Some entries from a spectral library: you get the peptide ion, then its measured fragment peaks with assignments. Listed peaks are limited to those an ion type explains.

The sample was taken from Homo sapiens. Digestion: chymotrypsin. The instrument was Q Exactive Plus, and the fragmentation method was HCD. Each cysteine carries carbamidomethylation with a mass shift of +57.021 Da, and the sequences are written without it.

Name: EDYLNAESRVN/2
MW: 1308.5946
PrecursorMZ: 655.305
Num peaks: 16
102.06 19 a1
133.06 10 y1
136.08 100 Y immonium
217.08 9 a2
227.07 12 b2-H2O
245.08 47 b2
390.13 15 b3-H2O
408.14 32 b3
475.27 28 y4
604.30 33 y5
658.32 10 y6-NH3
675.34 46 y6
772.36 31 y7-NH3
789.38 87 y7
885.44 10 y8-NH3
902.47 26 y8
Match confidence: 99%

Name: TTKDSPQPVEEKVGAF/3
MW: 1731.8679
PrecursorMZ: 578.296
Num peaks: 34
101.07 40 Q immonium
102.06 18 E immonium
120.08 67 F immonium
157.10 19 b3-H2O(2+)
166.09 51 y1
169.13 85 internal PV-CO
175.11 27 a2
197.13 44 internal PV
203.10 22 b2
226.12 32 internal PQ
306.65 22 b6-H2O(2+)
315.66 25 b6(2+)
326.17 17 internal PVE
370.68 24 b7-H2O(2+)
371.17 29 b7-NH3(2+)
379.69 21 b7(2+)
419.70 17 b8-NH3(2+)
428.21 21 b8(2+)
431.22 26 y8-NH3(2+)
455.21 17 internal PVEE
486.25 34 internal VEEK
488.26 75 y9(2+)
521.31 25 y5
533.26 55 b5
583.31 26 internal PVEEK
630.31 23 b6
650.35 25 y6
682.38 31 internal PVEEKV
740.35 24 b7-H2O
758.37 72 b7
761.38 25 y7-H2O
779.39 100 y7
878.45 23 y8
975.51 68 y9
Match confidence: 99%

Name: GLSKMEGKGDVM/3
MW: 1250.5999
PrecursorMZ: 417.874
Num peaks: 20
102.06 8 E immonium
104.05 38 M immonium
143.12 100 a2
150.06 51 y1
171.11 23 b2
249.13 4 y2
329.16 4 internal SKM-H2O
347.17 5 internal SKM
358.17 4 internal GKGD
446.21 3 internal KMEG
476.21 3 internal SKME
493.24 4 b10-H2O(2+)
497.74 3 y9(2+)
502.25 22 b10(2+)
541.25 13 y10(2+)
606.29 6 y6
646.32 3 b6
717.32 11 y7-H2O
735.33 5 y7
866.37 13 y8
Match confidence: 99%